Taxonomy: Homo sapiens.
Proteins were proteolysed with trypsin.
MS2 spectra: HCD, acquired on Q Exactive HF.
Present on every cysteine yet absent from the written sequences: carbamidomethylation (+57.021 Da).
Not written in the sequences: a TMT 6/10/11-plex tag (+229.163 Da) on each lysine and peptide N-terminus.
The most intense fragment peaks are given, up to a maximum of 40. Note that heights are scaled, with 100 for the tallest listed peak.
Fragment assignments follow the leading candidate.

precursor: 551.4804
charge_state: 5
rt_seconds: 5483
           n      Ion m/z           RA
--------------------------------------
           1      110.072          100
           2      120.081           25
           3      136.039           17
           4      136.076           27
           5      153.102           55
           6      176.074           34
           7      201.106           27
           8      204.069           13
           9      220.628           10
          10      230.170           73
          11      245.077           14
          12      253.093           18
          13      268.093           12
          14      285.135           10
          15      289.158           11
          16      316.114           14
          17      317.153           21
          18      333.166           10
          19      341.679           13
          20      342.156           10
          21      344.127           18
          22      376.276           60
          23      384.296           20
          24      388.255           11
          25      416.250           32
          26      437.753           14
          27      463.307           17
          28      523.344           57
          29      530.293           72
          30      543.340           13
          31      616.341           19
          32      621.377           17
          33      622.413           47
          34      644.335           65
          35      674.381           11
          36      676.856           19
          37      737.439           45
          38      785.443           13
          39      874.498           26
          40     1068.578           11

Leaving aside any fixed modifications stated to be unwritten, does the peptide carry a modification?
The answer is no.

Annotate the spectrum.
* 376.28 = y1 +K
* 523.34 = y2 +F
* 622.41 = y3 +V
* 737.44 = y4 +D
* 874.50 = y5 +H
* 437.75 = y5 2+
* 1068.58 = y7 +GH
* 676.86 = y9 2+ +HF
* 416.25 = b1 +W
* 530.29 = b2 +N
* 644.34 = b3 +N
* 388.26 = a1
* 616.34 = a3
* 245.08 = internal DE
* 253.09 = internal HD
* 285.14 = internal HF
* 316.11 = internal DEA
* 342.16 = internal HFG
* 344.13 = internal PMD
* 110.07 = imm. H
* 120.08 = imm. F
* 230.17 = intact tag

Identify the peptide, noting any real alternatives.
WNNTPMDEALHFGHHDVFK
Assignment confidence: high
Other possibilities: none found

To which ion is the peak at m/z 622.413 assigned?
mz=622.413; ion=y3; description=the last 3 residues (VFK), charge 1+